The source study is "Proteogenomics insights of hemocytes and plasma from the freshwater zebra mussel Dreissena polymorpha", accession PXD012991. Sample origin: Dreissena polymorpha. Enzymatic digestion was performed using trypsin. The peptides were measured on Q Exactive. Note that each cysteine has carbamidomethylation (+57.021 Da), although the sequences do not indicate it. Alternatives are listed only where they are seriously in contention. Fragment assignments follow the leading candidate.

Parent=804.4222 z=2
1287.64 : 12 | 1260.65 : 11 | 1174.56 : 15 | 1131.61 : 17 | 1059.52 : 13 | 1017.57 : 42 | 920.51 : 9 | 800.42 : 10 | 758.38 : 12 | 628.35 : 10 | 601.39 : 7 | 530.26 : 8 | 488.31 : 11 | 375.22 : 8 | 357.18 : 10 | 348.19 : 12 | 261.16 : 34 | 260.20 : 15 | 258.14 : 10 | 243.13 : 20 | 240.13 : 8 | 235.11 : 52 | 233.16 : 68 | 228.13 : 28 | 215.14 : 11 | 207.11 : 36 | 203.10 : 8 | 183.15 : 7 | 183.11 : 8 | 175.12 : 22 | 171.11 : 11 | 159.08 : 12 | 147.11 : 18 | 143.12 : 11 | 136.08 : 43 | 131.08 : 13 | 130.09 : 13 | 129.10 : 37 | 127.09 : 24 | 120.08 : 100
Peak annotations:
| m/z | ion |
|---|---|
| 147.11 | y1 +K |
| 260.20 | y2 +L |
| 375.22 | y3 +D |
| 488.31 | y4 +L |
| 601.39 | y5 +I |
| 920.51 | y8 +TSM |
| 1017.57 | y9 +P |
| 1131.61 | y10 +N |
| 1260.65 | y11 +E |
| 235.11 | b2 +AY |
| 348.19 | b3 +L |
| 129.10 | y1-H2O |
| 130.09 | y1-NH3 |
| 207.11 | a2 |
| 357.18 | int LEN |
| 530.26 | int PTSMI |
| 136.08 | imm Y |
Peptide call: AYLENPTSMILDLK (0.99)
Mods: none
Calculated monoisotopic mass: 1606.8276 Da
Intensity explained: 43%
Bond coverage: 10 of 13
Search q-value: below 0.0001
Protein match: Dihydrolipoamide acetyltransferase component of pyruvate dehydrogenase complex (DPMN_092180, A0A9D4L3F9)
Protein positions: 464-477
Neutral mass: 1606.830 Da